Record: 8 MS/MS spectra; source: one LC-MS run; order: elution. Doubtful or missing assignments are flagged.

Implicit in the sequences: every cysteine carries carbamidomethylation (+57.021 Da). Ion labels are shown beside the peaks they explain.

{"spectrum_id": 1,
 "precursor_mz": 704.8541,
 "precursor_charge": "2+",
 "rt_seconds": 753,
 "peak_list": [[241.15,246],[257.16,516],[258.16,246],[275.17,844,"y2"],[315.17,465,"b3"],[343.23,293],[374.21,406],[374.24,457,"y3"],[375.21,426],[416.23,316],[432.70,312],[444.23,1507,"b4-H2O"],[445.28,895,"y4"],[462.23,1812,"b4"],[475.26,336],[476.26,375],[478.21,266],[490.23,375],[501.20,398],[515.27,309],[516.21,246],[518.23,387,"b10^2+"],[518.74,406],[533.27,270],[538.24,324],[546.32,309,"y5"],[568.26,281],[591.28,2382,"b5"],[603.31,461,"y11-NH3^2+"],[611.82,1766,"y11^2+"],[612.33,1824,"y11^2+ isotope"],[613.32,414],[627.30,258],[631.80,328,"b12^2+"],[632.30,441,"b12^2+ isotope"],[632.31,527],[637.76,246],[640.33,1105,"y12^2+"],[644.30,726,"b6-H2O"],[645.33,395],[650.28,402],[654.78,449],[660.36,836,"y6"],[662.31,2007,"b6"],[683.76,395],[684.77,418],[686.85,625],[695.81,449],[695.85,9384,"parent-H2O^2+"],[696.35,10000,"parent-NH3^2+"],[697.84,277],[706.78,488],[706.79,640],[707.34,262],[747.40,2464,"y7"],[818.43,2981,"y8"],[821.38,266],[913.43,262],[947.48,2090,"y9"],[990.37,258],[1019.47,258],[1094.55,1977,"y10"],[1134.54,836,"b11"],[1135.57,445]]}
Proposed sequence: EGKFEASNTAVQK - 99%
Modified residues: none; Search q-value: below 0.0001; Neutral mass: 1407.694 Da

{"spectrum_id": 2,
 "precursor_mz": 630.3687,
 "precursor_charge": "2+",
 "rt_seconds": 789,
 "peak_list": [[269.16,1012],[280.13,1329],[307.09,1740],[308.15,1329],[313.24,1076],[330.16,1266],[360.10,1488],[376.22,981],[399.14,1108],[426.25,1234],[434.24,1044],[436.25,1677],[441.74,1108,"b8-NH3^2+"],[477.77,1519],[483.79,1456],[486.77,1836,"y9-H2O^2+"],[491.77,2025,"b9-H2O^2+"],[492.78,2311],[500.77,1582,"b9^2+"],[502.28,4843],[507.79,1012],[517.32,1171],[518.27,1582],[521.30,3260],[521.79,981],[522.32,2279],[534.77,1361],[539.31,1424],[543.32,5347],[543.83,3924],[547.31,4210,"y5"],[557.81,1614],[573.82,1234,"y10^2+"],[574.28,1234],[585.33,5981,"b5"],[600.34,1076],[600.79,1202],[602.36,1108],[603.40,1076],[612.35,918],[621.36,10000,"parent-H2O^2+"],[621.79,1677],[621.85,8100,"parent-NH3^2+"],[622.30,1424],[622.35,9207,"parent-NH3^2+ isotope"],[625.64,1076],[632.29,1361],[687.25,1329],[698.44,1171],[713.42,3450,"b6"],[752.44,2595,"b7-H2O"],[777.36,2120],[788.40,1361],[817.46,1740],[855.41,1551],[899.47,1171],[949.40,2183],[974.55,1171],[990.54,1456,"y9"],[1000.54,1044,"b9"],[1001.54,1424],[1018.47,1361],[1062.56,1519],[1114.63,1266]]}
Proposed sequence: LRDSLKGETIK - 98%
Modified residues: none; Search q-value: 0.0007; Neutral mass: 1258.723 Da

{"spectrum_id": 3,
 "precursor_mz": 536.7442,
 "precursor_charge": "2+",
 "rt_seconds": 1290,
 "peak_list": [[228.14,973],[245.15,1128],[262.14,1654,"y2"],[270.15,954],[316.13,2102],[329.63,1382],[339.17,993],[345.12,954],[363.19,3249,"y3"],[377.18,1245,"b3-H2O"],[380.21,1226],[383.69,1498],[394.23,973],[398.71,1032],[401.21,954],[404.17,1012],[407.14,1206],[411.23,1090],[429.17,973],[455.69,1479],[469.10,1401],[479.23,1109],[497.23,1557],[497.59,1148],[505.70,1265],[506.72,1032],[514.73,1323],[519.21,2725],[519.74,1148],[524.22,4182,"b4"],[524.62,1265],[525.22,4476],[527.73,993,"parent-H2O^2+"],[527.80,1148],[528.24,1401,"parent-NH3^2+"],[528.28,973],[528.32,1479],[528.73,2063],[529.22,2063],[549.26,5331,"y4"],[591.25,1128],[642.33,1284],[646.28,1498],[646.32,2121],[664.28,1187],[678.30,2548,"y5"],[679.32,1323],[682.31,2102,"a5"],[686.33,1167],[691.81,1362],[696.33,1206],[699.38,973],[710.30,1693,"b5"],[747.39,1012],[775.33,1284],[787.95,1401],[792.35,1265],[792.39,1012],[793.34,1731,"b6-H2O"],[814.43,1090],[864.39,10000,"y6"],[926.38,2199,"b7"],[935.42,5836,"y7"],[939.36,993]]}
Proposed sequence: HAWEWTDK - 99%
Modified residues: none; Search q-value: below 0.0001; Neutral mass: 1071.474 Da

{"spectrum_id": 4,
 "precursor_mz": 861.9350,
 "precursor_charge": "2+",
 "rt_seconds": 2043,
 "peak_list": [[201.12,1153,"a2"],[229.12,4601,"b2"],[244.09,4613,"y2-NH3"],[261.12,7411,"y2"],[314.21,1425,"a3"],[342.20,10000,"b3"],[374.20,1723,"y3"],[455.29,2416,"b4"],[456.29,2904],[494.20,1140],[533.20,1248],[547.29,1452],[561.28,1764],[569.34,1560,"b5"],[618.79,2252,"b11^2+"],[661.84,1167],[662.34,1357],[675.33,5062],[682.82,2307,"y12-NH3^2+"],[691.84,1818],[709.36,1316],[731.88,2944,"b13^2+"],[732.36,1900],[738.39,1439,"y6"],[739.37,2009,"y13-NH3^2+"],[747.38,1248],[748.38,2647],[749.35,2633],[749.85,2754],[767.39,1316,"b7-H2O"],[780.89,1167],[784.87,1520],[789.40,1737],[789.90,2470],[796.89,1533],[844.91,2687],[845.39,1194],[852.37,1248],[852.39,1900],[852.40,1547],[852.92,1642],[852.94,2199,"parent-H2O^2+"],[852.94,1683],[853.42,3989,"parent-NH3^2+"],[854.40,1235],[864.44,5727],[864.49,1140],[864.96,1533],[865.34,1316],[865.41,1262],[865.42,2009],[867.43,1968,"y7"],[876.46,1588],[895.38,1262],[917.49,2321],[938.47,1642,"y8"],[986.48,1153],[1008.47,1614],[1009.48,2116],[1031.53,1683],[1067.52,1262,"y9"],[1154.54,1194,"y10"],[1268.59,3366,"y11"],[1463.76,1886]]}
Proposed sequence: DIIINSEAEHNLINQ - 99%
Modified residues: none; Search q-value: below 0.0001; Neutral mass: 1721.855 Da

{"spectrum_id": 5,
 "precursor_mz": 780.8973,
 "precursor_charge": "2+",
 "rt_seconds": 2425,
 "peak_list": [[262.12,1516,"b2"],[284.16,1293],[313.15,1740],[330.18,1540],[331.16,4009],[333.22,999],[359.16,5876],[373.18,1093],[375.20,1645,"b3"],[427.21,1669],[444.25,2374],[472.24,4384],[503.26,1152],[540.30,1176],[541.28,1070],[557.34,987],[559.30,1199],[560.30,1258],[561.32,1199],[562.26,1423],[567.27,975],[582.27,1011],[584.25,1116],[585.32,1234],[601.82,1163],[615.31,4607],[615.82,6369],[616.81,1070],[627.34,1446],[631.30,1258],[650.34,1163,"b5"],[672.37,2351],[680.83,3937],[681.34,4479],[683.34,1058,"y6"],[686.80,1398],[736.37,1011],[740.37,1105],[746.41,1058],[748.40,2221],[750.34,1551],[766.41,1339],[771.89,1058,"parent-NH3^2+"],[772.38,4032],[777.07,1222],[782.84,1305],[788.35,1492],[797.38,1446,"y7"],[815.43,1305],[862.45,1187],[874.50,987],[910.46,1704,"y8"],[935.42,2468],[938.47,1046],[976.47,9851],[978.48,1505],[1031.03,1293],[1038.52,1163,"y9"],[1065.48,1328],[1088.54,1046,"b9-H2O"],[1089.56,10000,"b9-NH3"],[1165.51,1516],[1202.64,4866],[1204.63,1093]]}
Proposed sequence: FNIFQLNQTYSGK picked at isotope +1 - 80%
Neutral mass: 1559.780 Da (M+1 peak)
Probable second peptide in the scan: SNGVILDNWDLSVK [z=2] - 333.22 y3, 561.32 y5, 976.47 y8, 1202.64 y10

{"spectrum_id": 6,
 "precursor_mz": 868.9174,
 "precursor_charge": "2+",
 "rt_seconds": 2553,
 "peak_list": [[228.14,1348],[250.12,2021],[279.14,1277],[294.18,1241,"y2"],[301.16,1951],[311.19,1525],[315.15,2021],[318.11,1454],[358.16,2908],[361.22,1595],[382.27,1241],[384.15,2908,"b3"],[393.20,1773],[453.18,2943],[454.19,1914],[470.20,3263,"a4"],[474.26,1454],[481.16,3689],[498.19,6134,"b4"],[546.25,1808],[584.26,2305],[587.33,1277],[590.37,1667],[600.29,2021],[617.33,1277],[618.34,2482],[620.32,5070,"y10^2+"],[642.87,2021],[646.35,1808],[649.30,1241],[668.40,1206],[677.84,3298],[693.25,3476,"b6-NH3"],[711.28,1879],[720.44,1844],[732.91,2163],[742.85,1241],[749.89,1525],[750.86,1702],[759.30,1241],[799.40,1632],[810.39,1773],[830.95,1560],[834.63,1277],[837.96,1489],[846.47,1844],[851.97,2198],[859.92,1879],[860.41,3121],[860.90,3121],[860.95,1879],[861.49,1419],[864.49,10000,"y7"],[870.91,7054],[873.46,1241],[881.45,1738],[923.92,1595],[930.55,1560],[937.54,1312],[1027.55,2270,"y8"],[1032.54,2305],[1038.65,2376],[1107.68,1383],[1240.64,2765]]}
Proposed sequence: YGYNPDYPVNIFFK - 90%
Modified residues: none; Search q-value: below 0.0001; Neutral mass: 1735.820 Da

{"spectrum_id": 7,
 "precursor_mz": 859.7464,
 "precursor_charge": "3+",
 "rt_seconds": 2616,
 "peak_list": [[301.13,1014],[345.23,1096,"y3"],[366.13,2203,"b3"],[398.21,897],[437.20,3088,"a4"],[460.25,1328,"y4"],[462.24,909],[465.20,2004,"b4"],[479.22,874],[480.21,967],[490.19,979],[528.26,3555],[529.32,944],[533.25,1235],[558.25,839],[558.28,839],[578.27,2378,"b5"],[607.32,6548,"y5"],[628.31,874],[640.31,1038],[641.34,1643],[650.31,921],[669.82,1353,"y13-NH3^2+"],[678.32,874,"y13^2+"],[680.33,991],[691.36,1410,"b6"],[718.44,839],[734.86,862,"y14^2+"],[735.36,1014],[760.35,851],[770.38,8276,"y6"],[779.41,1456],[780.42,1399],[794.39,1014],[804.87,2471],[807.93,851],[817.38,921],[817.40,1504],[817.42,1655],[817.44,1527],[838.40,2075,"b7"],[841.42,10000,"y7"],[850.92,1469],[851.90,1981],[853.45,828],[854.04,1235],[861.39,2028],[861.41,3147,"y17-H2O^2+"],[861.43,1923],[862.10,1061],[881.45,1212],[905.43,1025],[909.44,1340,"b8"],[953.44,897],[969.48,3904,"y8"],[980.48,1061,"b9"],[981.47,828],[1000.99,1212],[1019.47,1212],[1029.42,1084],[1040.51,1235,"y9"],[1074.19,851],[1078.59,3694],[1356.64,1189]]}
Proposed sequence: YSDVLLM[Oxidation]AAELGSGNAQAYFDAVR - 99%
Modified residues: oxidation on M7; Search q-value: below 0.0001; Neutral mass: 2576.217 Da

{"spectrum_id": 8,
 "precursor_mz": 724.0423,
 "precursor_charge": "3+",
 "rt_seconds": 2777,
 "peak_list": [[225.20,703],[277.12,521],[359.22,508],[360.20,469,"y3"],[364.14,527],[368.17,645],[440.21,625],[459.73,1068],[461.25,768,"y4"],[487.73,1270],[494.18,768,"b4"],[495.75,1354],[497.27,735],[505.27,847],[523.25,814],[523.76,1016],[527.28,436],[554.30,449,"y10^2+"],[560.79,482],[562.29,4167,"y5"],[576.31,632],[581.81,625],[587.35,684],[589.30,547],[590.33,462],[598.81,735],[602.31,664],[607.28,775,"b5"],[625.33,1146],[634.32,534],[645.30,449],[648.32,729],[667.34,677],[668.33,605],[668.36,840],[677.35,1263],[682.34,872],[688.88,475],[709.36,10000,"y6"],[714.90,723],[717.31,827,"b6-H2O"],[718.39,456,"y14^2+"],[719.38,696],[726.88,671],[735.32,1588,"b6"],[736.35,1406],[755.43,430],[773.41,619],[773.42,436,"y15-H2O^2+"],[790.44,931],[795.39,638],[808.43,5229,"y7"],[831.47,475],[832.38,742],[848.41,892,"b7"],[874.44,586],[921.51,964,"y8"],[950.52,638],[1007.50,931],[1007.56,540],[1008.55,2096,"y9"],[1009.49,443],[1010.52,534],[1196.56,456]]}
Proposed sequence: SQYDIQLGSAVSLVFTTANR - 99%
Modified residues: none; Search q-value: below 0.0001; Neutral mass: 2169.105 Da

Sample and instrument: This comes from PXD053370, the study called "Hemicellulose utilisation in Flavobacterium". Organism(s): Flavobacterium sp. F52. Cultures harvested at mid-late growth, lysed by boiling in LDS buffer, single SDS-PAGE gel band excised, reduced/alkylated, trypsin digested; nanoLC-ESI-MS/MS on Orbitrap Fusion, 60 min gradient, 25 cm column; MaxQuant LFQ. The sample: strain: DSM2064 (UW101); material: whole cells; medium: minimal A medium with xyloglucan. The protease here was trypsin. Spectra from Orbitrap Fusion.